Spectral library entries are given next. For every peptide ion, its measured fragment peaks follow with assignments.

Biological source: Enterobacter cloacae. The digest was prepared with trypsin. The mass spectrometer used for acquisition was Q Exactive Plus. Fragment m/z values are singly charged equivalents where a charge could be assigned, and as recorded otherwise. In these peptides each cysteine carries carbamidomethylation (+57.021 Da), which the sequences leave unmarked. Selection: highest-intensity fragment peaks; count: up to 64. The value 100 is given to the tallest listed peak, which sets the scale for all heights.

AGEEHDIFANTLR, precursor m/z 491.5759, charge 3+
102.056:4 imm. E
103.055:3
110.072:16 imm. H
120.081:100 imm. F
129.066:12 b2
158.093:3 y1-NH3
175.119:26 y1
186.088:4 internal AN
187.072:6 internal GE
191.118:6 internal FA-CO
216.099:2 internal NT
219.114:3 internal FA
243.146:3 y4-H2O²⁺
243.639:2 y4-NH3²⁺
249.099:4 internal EH-H2O
253.093:13 internal HD
267.109:6 internal EH
271.177:4 y2-NH3
288.204:10 y2
354.157:4
364.125:4 internal EHD-H2O
366.178:3 internal HDI
382.137:7 internal EHD
389.252:25 y3
413.692:3
425.179:3
453.176:6 internal GEEH
485.284:6 y4-H2O
486.269:19 y4-NH3
496.215:4 a5
503.295:79 y4
511.179:5 internal EEHD
524.210:5 b5
535.276:3 y9-NH3²⁺
556.321:4 y5-H2O
557.307:20 y5-NH3
568.201:17
574.332:95 y5
606.254:2
621.227:8 b6-H2O
624.268:2
639.238:69 b6
653.292:7
681.286:10
692.346:3
704.378:9 y6-NH3
721.400:52 y6
724.328:47 a7
734.312:4 b7-H2O
741.286:20
752.323:55 b7
817.458:4 y7-NH3
828.355:4
834.485:19 y7
854.376:5
871.396:21 a8
899.390:17 b8
949.512:28 y8
1086.560:3
1086.572:21 y9
1198.601:4
1326.645:4 y11-H2O
1384.657:10 y12-NH3
1401.679:31 y12
Reliability: 99%

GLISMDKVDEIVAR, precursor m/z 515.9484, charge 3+
110.072:24
112.087:4 imm. R-NH3
119.050:6
120.081:76
127.086:12
129.103:40
130.065:9
130.086:6
133.043:7
136.076:100
143.081:10
143.118:60 a2
147.113:12
158.092:6 y1-NH3
159.092:7
169.133:4
171.113:18 b2
171.150:7
173.129:10 internal IS-CO
175.120:41 y1
183.113:3 internal IS-H2O
183.150:7
185.165:16 internal IV-CO
187.108:6
191.085:12
199.181:8
201.124:14 internal IS
211.144:4
213.161:5 internal IV
223.108:6
226.119:16
228.134:5
244.130:16 internal DK
263.105:4
270.109:6
345.227:11 y3
361.221:4
377.199:13
430.267:5
457.240:6
458.310:8 y4
473.322:5
482.242:5
483.242:6
490.286:5
547.300:6
561.275:5
587.349:17 y5
633.333:6
661.349:7
679.316:9
694.365:9
702.381:62 y6
756.389:10
801.448:54 y7
803.436:6
929.547:22 y8
1020.484:21
1044.575:31 y9
1046.531:7
1133.570:5
1175.616:11 y10
1262.644:86 y11
1375.725:26 y12
Reliability: 99%

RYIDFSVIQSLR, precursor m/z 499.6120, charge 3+
110.072:12
115.087:4
116.071:4
120.081:78 imm. F
127.087:7
129.067:4
129.103:23
130.087:4
133.044:5
136.076:59 imm. Y
141.066:4
143.119:4
147.113:10
157.134:6
158.093:7 y1-NH3
173.129:4 internal SL-CO
175.119:50 y1
185.165:7
186.088:3
197.130:5
199.181:6
201.124:10 internal SL
215.139:6
233.165:11
235.107:3 internal FS
240.099:4
242.150:5 internal IQ
243.140:3
271.177:6 y2-NH3
275.104:3
276.066:3
288.204:13 y2
303.099:8
308.695:5 y5²⁺
358.210:4 y3-NH3
375.236:33 y3
376.195:4
379.194:7
401.289:11
433.260:7 b3
485.287:7 y4-H2O
486.267:11 y4-NH3
489.723:8
503.296:82 y4
512.280:5
516.317:19
531.291:6
548.283:63 b4
565.310:9
616.379:100 y5
648.381:6
676.344:40
693.396:3
695.355:22 b5
712.376:16
715.445:14 y6
720.391:4
736.397:4
757.385:3
764.375:52 b6-H2O
782.388:51 b6
853.461:35 a7
881.453:41 b7
1495.137:3
Reliability: 99%

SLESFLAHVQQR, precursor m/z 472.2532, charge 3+
102.056:2 imm. E
110.072:9 imm. H
120.081:46 imm. F
127.087:9
128.107:3
129.103:4
130.087:2
136.076:2
143.118:2
144.113:2
147.113:4
171.077:2
173.129:100 a2
175.120:10 y1
199.071:4 internal ES-H2O
199.181:2
201.124:19 b2
207.113:6 internal SF-CO
209.104:3 internal AH
215.140:2
217.083:3 internal ES
226.156:11
233.165:23 internal FL-CO
235.108:6 internal SF
261.161:8 internal FL
269.677:2
270.107:2
287.137:2
294.182:3
300.136:2
303.178:3 y2
346.142:11 internal ESF-H2O
348.193:3 internal SFL
351.204:4
364.151:7 internal ESF
383.195:4
395.205:1
400.223:2
401.289:2
413.225:2 y3-H2O
414.209:2 y3-NH3
431.236:15 y3
459.226:2
482.245:9
530.308:23 y4
538.349:2
611.287:4
635.401:38
667.366:57 y5
682.324:39
738.403:59 y6
748.485:6
829.393:19
851.486:25 y7
861.572:3
998.547:3
998.557:10 y8
1085.588:18 y9
1104.693:2
1130.669:2
1178.601:3
1196.619:20 y10-H2O
1214.632:20 y10
1357.838:5
Reliability: 99%

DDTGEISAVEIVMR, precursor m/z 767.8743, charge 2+
110.069:4
120.078:6
127.084:2
129.100:4
136.073:6
159.073:5
159.089:2
175.116:10
185.053:2
185.161:3
187.068:4
201.120:3
203.063:3
215.136:2
217.079:2
229.118:2 internal VE
231.062:11 b2
243.133:2 internal EI
270.107:3 internal TGE-H2O
284.084:2
286.104:3
288.119:15 internal TGE
298.119:2
300.151:5
306.160:6 y2
314.100:4 b3-H2O
330.183:2
332.109:7 b3
367.198:2
371.120:10 b4-H2O
387.192:3 internal GEIS
389.131:5 b4
401.205:3 internal TGEI
403.147:3 internal DTGE
405.228:7 y3
472.166:4
482.151:3
490.180:3 a5
500.164:10 b5-H2O
500.272:3
518.175:20 b5
518.313:10 y4
558.304:2
613.245:2 b6-H2O
631.253:3 b6
647.357:18 y5
686.358:3
746.425:23 y6
799.445:3 y7-H2O
817.463:29 y7
886.482:3 y8-H2O
889.493:4
904.495:100 y8
977.497:2
1017.580:51 y9
1034.534:3
1073.532:2
1104.585:6
1146.622:13 y10
1203.644:20 y11
1209.700:4
1245.705:3
1535.798:8
1927.987:4
Reliability: 99%

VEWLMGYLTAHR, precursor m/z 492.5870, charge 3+
102.056:8 imm. E
104.054:4 imm. M
110.072:4 imm. H
120.081:6
127.087:2
130.066:11
130.087:2
132.081:5
136.076:26 imm. Y
156.593:2 y2²⁺
157.061:4
158.093:3 y1-NH3
159.079:1
159.092:47 imm. W
169.134:7
170.060:4
175.120:23 y1
183.114:2
187.088:6
189.070:2 internal MG
193.098:3
200.145:7
201.124:57 a2
217.138:9 internal LM-CO
227.155:3
229.119:26 b2
242.636:4 y4²⁺
245.134:3 internal LM
249.161:2
255.150:17
270.125:4
272.176:41 internal WL-CO
280.108:4
288.135:8 internal EW-CO
298.119:3 internal EW-H2O
299.177:4 y5²⁺
300.172:17 internal WL
302.153:5 internal LMG
312.180:8 y2
316.130:8 internal EW
352.133:5 internal MGY
366.186:2 y3-NH3
383.216:17 y3
411.205:5 internal EWL-H2O
415.198:5 b3
421.997:3
429.213:4 internal EWL
437.225:1
466.250:2 y4-H2O
467.239:2 y4-NH3
484.265:48 y4
531.283:1 y9²⁺
597.348:31 y5
624.319:3 y10²⁺
760.410:13 y6
799.413:2
800.412:2 y7-NH3
817.433:86 y7
930.457:2 y8-H2O
931.455:4 y8-NH3
948.293:2
948.475:100 y8
1061.557:21 y9
1230.616:10 y10-NH3
Reliability: 99%